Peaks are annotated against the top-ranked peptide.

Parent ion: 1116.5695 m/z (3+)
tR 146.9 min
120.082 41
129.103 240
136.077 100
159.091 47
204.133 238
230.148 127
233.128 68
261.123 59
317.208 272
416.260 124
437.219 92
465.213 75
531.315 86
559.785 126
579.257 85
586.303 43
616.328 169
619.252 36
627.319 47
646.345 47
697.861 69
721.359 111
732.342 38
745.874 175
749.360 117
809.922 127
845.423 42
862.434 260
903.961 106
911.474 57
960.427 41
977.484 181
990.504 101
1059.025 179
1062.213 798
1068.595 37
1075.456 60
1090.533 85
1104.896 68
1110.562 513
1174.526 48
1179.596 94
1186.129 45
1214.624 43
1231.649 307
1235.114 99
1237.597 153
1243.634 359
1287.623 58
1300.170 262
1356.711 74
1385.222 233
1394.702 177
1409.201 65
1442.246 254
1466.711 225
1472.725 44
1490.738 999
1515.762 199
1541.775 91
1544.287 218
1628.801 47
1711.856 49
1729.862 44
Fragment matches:
- y2 +GK, 204.133
- y5 +DVI, 531.315
- y6 +D, 646.345
- y10, 1090.533
- y11 +F, 1237.597
- y14 +PGV, 1490.738
- y14(2+), 745.874
- y15(2+) +K, 809.922
- y17(2+) +ST, 903.961
- y18(2+) +F, 977.484
- y19(2+) +Y, 1059.025
- y21(2+) +QI, 1179.596
- y23(2+) +IQ, 1300.170
- y24(2+) +L, 1356.711
- y25(2+) +G, 1385.222
- y26(2+) +N, 1442.246
- y27(2+) +F, 1515.762
- y28(2+) +G, 1544.287
- y29(3+) +P, 1062.213
- b2 +YP, 261.123
- b4 +GF, 465.213
- b5 +N, 579.257
- b7 +GL, 749.360
- b8 +I, 862.434
- b9 +Q, 990.504
- b11 +QI, 1231.649
- b12 +Y, 1394.702
- b13 +F, 1541.775
- b14 +S, 1628.801
- b15 +T, 1729.862
- b21(2+), 1186.129
- b22(2+) +D, 1243.634
- b25(2+) +SED, 1409.201
- b26(2+) +D, 1466.711
- y1-H2O, 129.103
- y9-NH3, 960.427
- y14-H2O, 1472.725
- b6-NH3, 619.252
- b7-NH3, 732.342
- b8-NH3, 845.423
- b11-NH3, 1214.624
- b15-H2O, 1711.856
- b22-NH3(2+), 1235.114
- a2, 233.128
- a4, 437.219
- prec-H2O(3+), 1110.562
- int TK, 230.148
- int PGFNGL, 586.303
- imm F, 120.082
- imm Y, 136.077
Best match: YPGFNGLIQQIYFSTKPGVFLDSEDDVIGK
Confidence: 60%
Alternative assignments: PYGFNGLIQQIYFSTKPGVFLDSEDDVIGK, 40%
These differ by one swap of neighbours.
Neutral mass: 3346.687 Da

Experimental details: Peptides were generated by digestion with trypsin. Mass spectrometer used: LTQ Orbitrap Elite.